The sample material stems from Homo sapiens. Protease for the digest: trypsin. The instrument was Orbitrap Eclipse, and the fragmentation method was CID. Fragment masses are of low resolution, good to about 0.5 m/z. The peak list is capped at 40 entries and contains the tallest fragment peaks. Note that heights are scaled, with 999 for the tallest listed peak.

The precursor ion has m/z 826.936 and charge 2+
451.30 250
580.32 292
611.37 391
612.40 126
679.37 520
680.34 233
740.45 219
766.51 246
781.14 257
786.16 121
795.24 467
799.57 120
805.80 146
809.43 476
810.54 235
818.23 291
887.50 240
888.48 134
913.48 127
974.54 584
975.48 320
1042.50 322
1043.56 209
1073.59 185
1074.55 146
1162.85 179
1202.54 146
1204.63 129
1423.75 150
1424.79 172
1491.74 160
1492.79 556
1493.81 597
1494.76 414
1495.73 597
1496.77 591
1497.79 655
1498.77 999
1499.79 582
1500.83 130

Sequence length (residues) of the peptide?
Number of residues: 9.

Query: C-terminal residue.
K, that is, lysine.

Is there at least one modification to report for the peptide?
Yes, it bears a TMTpro tag on the N-terminus, carbamidomethylation on C8 and a TMTpro tag on K9.

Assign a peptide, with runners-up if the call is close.
(tmtpro)-GSMVSFEC(cam)K(tmtpro) (99%)

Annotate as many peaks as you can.
974.54 -> y5; 679.37 -> b4; 611.37 -> y2; 1042.50 -> b7; 975.48 -> y5 iso1; 580.32 -> b3; 818.23 -> p-H2O++; 451.30 -> y1; 766.51 -> b5; 887.50 -> y4; 680.34 -> b4 iso1; 740.45 -> y3; 1043.56 -> b7 iso1; 1073.59 -> y6; 1074.55 -> y6 iso1; 1202.54 -> b8; 888.48 -> y4 iso1; 1204.63 -> y7; 913.48 -> b6; 612.40 -> y2 iso1

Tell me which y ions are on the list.
y1, y2, y3, y4, y5, y6 and y7.

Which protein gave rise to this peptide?
Neuronal cell adhesion molecule (NRCAM, Q92823), residues 560 to 568.

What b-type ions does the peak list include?
b3, b4, b5, b6, b7 and b8.

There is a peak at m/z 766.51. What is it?
m/z: 766.51 | Ion: b5 | Description: the first 5 residues (GSMVS), charge 1+